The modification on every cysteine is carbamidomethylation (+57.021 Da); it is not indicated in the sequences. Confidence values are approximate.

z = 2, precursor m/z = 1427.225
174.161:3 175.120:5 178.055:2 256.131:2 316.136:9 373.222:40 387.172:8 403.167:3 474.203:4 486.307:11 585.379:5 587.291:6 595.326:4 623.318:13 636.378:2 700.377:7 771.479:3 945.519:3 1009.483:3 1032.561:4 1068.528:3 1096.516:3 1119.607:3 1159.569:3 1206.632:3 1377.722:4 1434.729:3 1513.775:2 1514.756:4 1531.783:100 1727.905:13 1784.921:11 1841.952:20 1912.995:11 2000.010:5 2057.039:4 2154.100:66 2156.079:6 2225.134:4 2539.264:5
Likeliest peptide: LISPAM(ox)APGSAGGPVPGGNSSSSSSVVIPTR (99%)
Mods: oxidation on M6 | Elemental formula: C120H201N35O43S | Source protein: TBC1 domain family member 5 (TBC1D5, Q92609) | Species: Homo sapiens
Fragment assignments:
174.161 3 ?
175.120 5 y1
178.055 2 ?
256.131 2 internal SPA
316.136 9 internal PAM(ox)
373.222 40 y3
387.172 8 internal PAM(ox)A
403.167 3 internal SPAM(ox)
474.203 4 ?
486.307 11 y4
585.379 5 y5
587.291 6 ?
595.326 4 ?
623.318 13 ?
636.378 2 b7-CH4SO
700.377 7 b7
771.479 3 y7
945.519 3 ?
1009.483 3 ?
1032.561 4 y10
1068.528 3 y24-H2O++
1096.516 3 ?
1119.607 3 y11
1159.569 3 ?
1206.632 3 y12
1377.722 4 y14
1434.729 3 y15
1513.775 2 y16-H2O
1514.756 4 y16-NH3
1531.783 100 y16
1727.905 13 y18
1784.921 11 y19
1841.952 20 y20
1912.995 11 y21
2000.010 5 y22
2057.039 4 y23
2154.100 66 y24
2156.079 6 ?
2225.134 4 y25
2539.264 5 ?

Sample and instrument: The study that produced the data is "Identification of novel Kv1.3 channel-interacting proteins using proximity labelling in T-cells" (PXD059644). Organism of origin: Homo sapiens. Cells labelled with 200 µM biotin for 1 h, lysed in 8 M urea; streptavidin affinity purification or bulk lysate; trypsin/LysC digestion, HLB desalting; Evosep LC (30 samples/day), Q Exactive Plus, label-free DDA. Conditions of this sample: strain: Jurkat clone E6-1; material: cells; medium: RPMI-1640 with 10% FBS. Digestion was done with trypsin. Where isotope peaks gave a fragment's charge, it was converted to its singly charged m/z.